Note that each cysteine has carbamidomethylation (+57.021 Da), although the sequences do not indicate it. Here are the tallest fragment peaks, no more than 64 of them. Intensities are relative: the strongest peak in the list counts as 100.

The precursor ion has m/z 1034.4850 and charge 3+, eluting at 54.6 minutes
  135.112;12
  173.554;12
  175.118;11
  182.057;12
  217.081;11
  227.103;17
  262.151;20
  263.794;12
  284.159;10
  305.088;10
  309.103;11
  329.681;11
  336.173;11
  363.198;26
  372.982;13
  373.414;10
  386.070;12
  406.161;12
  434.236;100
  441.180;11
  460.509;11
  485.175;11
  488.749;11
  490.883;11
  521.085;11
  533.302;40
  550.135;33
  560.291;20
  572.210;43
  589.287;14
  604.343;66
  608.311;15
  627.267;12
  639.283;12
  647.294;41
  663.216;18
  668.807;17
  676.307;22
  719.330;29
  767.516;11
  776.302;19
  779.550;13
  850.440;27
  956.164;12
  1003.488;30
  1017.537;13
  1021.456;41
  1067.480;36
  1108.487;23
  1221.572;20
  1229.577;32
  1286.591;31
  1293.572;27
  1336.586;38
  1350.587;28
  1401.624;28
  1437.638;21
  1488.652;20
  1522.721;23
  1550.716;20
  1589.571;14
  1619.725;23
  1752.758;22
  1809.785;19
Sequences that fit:
1) FRGAGAASSTDSLDTLSNGPEGCM(+15.99)VAVATSR | 0.99
Modifications: oxidation on M24
Molecular formula: C125H205N39O49S2
Monoisotopic mass: 3100.4190 Da
Intensity explained: 53%
Bond coverage: 17 of 30
Source protein: Neurofilament heavy polypeptide (NEFH, P12036)
Location: 65-95
Taxon: Homo sapiens
Order not fixed by the main ion series: F1-A6, A7-D11, S17-N18, P20-E21, G22-C23, M24-V25
Peak assignments: 175.12 y1, 217.08 internal TD, 227.10 internal PE, 262.15 y2, 363.20 y3, 434.24 y4, 533.30 y5, 560.29 b6, 604.34 y6, 647.29 y12++, 668.81 b14++, 719.33 b15++, 850.44 y8, 1003.49 y10-CH4SO, 1021.46 b11, 1067.48 y10, 1108.49 b12, 1221.57 b13, 1293.57 y12, 1336.59 b14, 1350.59 y13, 1437.64 b15, 1550.72 b16, 1619.73 b17-H2O

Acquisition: The sample derives from Homo sapiens. The sample: clinical group: histologically normal; time: adult; material: spinal cord; extract: basic reversed-phase peptide fractionation; method: basic reversed-phase fractionation, LTQ Orbitrap Elite; fraction: 06. Protein cleavage by trypsin. MS2 fragmentation method: HCD.